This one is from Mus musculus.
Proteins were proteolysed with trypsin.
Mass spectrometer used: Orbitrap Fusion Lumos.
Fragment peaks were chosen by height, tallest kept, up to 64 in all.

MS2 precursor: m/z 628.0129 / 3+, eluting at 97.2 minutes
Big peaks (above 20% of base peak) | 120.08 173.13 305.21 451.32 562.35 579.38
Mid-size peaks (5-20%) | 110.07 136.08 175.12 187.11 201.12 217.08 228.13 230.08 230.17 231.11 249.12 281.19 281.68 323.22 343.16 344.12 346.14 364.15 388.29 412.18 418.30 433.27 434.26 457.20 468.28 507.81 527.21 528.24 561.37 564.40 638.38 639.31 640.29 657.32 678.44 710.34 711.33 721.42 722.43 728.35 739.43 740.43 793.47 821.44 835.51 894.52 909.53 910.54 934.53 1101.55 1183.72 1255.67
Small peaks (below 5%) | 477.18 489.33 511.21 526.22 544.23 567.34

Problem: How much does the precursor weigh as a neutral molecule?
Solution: 1881.017 Da = 3 × (m/z − 1.00728).

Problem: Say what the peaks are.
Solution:
ion	m/z
y1+	451.32
y2+	579.38
y3+	678.44
y4+	793.47
y5+	894.52
b2+	201.12
b5+	544.23
b6+	657.32
b7+	728.35
y2-H2O+	561.37
y2-NH3+	562.35
y2-NH3++	281.68
b4-H2O+	412.18
b5-H2O+	526.22
b5-NH3+	527.21
b6-H2O+	639.31
b6-NH3+	640.29
b7-H2O+	710.34
b7-NH3+	711.33
a2+	173.13
int. TD	217.08
int. IN	228.13
int. ND	230.08
int. FT-H2O	231.11
int. FT	249.12
int. IND	343.16
int. NDN	344.12
int. FTD-H2O	346.14
int. FTD	364.15
int. INDN	457.20
imm. F	120.08
intact tag	305.21

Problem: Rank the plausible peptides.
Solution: SINDNIAIFTDVQK[+304.2071] [0.99]